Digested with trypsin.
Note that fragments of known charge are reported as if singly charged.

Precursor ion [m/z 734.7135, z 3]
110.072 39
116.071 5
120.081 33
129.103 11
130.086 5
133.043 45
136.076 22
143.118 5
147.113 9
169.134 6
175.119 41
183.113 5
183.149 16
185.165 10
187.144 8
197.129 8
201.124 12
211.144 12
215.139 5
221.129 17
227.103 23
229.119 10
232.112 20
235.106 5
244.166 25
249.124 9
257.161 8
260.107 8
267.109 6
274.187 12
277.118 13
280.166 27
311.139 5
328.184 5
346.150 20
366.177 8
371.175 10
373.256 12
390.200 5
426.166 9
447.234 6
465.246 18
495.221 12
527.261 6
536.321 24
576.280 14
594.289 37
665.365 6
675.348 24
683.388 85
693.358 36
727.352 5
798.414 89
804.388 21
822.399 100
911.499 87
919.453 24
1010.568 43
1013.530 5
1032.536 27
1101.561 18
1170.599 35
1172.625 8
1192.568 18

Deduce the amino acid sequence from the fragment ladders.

Precursor neutral mass is 2201.119 Da (m/z 734.7135, charge state 3+).

y series from the C-terminal end, starting value H2O + H+ (19.018):
y1 175.119: +156.101 = R
y2 274.187: +99.068 = V
y3 373.256: +99.069 = V
y4 536.321: +163.065 = Y
y5 683.388: +147.067 = F
y6 798.414: +115.026 = D
y7 911.499: +113.085 = L/I
y8 1010.568: +99.069 = V
y9 1170.599: +160.031 = C(+57.02)
Taking the last y ion from MH+ leaves 1031.53 = a gap (residues unknown)

The b ions, taken from the N-terminus, build up from a proton (1.007):
b2 229.119: +228.112 = a gap consistent with D + L/I, or E + V, or M + P
b3 328.184: +99.065 = V
b4 465.246: +137.062 = H
b5 594.289: +129.043 = E
b6 693.358: +99.069 = V
b7 822.399: +129.041 = E
b8 919.453: +97.054 = P
b9 1032.536: +113.083 = L/I
b10 1192.568: +160.032 = C(+57.02)

Combined: [gap 228.112]VHEVEPLC(+57.02)VLDFYVVR. These steps give only the mass of each gap. Each L may be isoleucine.

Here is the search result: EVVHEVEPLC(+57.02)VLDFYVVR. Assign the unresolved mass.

Gap 228.112 -> EV (228.111)
The whole peptide comes to 2201.119 Da, against 2201.119 measured.

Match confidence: 0.99
Identified fragments:
Imm-H: 110.072
Imm-F: 120.081
Imm-C(cam): 133.043
Imm-Y: 136.076
y1: 175.119
internal-PL-CO: 183.149
a2: 201.124
internal-PL: 211.144
internal-EP: 227.103
b2: 229.119
internal-C(+57.02)V-CO: 232.112
y2-NH3: 257.161
internal-C(+57.02)V: 260.107
internal-HE: 267.109
y2: 274.187
internal-FY: 311.139
b3: 328.184
internal-VHE: 366.177
internal-PLC(+57.02): 371.175
y3: 373.256
internal-DFY: 426.166
b4-H2O: 447.234
b4: 465.246
internal-HEVE: 495.221
y4: 536.321
b5-H2O: 576.280
b5: 594.289
a6: 665.365
b6-H2O: 675.348
y5: 683.388
b6: 693.358
y6: 798.414
b7-H2O: 804.388
b7: 822.399
y7: 911.499
b8: 919.453
y8: 1010.568
b9: 1032.536
precursor++: 1101.561
y9: 1170.599
b10: 1192.568